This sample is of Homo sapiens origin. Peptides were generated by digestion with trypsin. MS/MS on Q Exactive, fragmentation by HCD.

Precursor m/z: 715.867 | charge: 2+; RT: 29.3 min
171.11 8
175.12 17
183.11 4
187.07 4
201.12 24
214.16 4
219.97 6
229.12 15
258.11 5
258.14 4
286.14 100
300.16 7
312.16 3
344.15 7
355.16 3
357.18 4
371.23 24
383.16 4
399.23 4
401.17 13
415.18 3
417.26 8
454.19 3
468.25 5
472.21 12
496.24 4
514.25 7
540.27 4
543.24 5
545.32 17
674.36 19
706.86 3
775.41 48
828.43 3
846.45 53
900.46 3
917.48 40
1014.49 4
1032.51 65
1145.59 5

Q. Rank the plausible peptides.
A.
* LGDIDAATEQK[+114.0429]R 99%

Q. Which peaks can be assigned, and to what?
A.
b2	171.11
y1	175.12
int(DA)	187.07
int(DI-CO)	201.12
int(DI)	229.12
int(EQ)	258.11
a3	258.14
b3	286.14
int(IDA)	300.16
int(DID)	344.15
a4	371.23
b4	399.23
int(GDID)	401.17
int(DIDA)	415.18
y2	417.26
b5-H2O	496.24
b5	514.25
y3	545.32
y4	674.36
parent-H2O²⁺	706.86
y5	775.41
y6-H2O	828.43
y6	846.45
y7-NH3	900.46
y7	917.48
y8-H2O	1014.49
y8	1032.51
y9	1145.59